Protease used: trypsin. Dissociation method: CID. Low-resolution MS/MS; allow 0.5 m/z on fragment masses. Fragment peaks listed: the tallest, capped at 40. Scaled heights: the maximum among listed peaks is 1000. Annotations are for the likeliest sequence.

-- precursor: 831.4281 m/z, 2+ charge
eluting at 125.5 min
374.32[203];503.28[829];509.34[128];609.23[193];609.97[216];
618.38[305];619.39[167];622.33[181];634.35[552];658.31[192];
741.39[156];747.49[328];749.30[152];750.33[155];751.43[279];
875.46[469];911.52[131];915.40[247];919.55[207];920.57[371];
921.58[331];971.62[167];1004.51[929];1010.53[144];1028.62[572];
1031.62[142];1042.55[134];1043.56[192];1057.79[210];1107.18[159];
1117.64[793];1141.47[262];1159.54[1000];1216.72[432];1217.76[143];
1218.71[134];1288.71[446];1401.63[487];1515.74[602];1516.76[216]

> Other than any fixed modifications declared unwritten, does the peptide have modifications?
No, none to report.

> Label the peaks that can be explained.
{"374.32": "y(3) +LNK", "503.28": "y(4) +E", "634.35": "y(5) +M", "747.49": "y(6) +I", "875.46": "y(7) +Q", "1004.51": "y(8) +E", "1117.64": "y(9) +L", "1216.72": "y(10) +V", "658.31": "b(7)", "915.40": "b(9) +EQ", "1028.62": "b(10) +I", "1159.54": "b(11) +M", "1288.71": "b(12) +E", "1401.63": "b(13) +L", "1515.74": "b(14) +N", "1010.53": "b(10)-18", "1141.47": "b(11)-18", "1217.76": "y(10)+i"}

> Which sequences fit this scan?
GASTEVLEQIMELNK
Chance of being right: 0.99

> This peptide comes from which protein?
Serine--tRNA ligase (serS, Q6MRK1, Bdellovibrio bacteriovorus), residues 29 to 43.

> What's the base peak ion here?
The ion b(11) accounts for m/z 1159.54: the first 11 residues (GASTEVLEQIM), charge 1+.